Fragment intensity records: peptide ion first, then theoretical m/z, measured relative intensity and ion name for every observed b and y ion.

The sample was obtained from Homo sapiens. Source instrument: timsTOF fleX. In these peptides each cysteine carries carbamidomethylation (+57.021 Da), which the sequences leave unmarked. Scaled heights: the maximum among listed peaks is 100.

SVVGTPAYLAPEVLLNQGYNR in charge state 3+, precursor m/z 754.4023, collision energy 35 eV
432.720 / 100 = y(7)(2+)
444.245 / 44 = b(5)
509.247 / 43 = y(4)
603.317 / 80 = y(10)(2+)
612.335 / 24 = b(7)
637.305 / 62 = y(5)
651.844 / 88 = y(11)(2+)
751.348 / 65 = y(6)
775.398 / 42 = b(8)
864.432 / 67 = y(7)
888.483 / 39 = b(9)
909.481 / 59 = y(16)(2+)
959.520 / 23 = b(10)
977.516 / 43 = y(8)
988.515 / 50 = y(18)(2+)
1038.050 / 67 = y(19)(2+)
1076.585 / 57 = y(9)
1185.615 / 73 = b(12)
1205.627 / 26 = y(10)
1284.683 / 34 = b(13)
1302.680 / 42 = y(11)
1373.717 / 49 = y(12)

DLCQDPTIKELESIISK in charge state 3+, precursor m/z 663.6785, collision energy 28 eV
229.118 / 41 = b(2)
347.229 / 47 = y(3)
389.149 / 46 = b(3)
460.313 / 55 = y(4)
517.208 / 34 = b(4)
536.261 / 51 = b(9)(2+)
547.345 / 41 = y(5)
600.782 / 40 = b(10)(2+)
630.874 / 46 = y(11)(2+)
632.234 / 31 = b(5)
676.388 / 33 = y(6)
679.401 / 91 = y(12)(2+)
736.914 / 35 = y(13)(2+)
789.472 / 62 = y(7)
800.943 / 33 = y(14)(2+)
880.959 / 100 = y(15)(2+)
1046.609 / 35 = y(9)
1159.693 / 28 = y(10)

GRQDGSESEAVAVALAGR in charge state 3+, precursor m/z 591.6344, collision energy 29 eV
303.178 / 32 = y(3)
416.262 / 27 = y(4)
457.215 / 12 = b(4)
473.697 / 45 = b(9)(2+)
487.299 / 62 = y(5)
509.215 / 24 = b(10)(2+)
558.749 / 18 = b(11)(2+)
586.367 / 44 = y(6)
594.268 / 100 = b(12)(2+)
601.269 / 41 = b(6)
657.404 / 47 = y(7)
730.311 / 19 = b(7)
756.473 / 22 = y(8)
817.344 / 25 = b(8)
827.510 / 27 = y(9)
946.386 / 24 = b(9)
1017.423 / 22 = b(10)
1043.584 / 10 = y(11)
1116.492 / 12 = b(11)

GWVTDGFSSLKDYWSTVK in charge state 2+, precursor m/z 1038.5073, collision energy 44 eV
244.108 / 76 = b(2)
246.181 / 73 = y(2)
343.176 / 14 = b(3)
347.229 / 72 = y(3)
434.261 / 24 = y(4)
444.224 / 59 = b(4)
559.251 / 50 = b(5)
616.273 / 52 = b(6)
620.340 / 60 = y(5)
763.341 / 43 = b(7)
783.404 / 58 = y(6)
850.373 / 45 = b(8)
898.430 / 34 = y(7)
937.405 / 54 = b(9)
1026.526 / 100 = y(8)
1050.489 / 32 = b(10)
1139.609 / 48 = y(9)
1178.584 / 46 = b(11)
1226.642 / 51 = y(10)
1313.674 / 15 = y(11)
1460.742 / 55 = y(12)
1632.790 / 37 = y(14)

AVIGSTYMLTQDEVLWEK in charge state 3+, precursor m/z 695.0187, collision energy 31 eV
284.197 / 33 = b(3)
462.235 / 90 = y(3)
523.761 / 69 = y(8)(2+)
529.298 / 28 = b(6)
574.285 / 82 = y(9)(2+)
575.319 / 40 = y(4)
630.827 / 64 = y(10)(2+)
674.387 / 79 = y(5)
692.361 / 69 = b(7)
696.347 / 58 = y(11)(2+)
777.879 / 42 = y(12)(2+)
803.430 / 56 = y(6)
823.402 / 51 = b(8)
918.457 / 93 = y(7)
936.486 / 37 = b(9)
956.972 / 100 = y(16)(2+)
1037.534 / 25 = b(10)
1046.515 / 19 = y(8)
1147.563 / 26 = y(9)
1260.647 / 17 = y(10)
1280.619 / 28 = b(12)
1391.688 / 33 = y(11)
1409.662 / 28 = b(13)
1508.730 / 42 = b(14)
1621.814 / 28 = b(15)

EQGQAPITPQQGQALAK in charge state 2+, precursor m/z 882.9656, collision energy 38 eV
402.271 / 59 = y(4)
443.188 / 39 = b(4)
514.226 / 100 = b(5)
587.351 / 36 = y(6)
715.410 / 12 = y(7)
724.362 / 34 = b(7)
825.410 / 77 = b(8)
843.468 / 12 = y(8)
940.521 / 13 = y(9)
1041.569 / 14 = y(10)
1154.653 / 12 = y(11)
1178.580 / 24 = b(11)
1251.706 / 36 = y(12)
1322.743 / 34 = y(13)
1363.660 / 29 = b(13)
1507.823 / 12 = y(15)

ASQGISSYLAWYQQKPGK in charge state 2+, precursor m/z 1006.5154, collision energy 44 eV
344.156 / 60 = b(4)
457.241 / 95 = b(5)
557.341 / 56 = y(5)
848.462 / 100 = y(7)
907.452 / 47 = b(9)
1034.542 / 79 = y(8)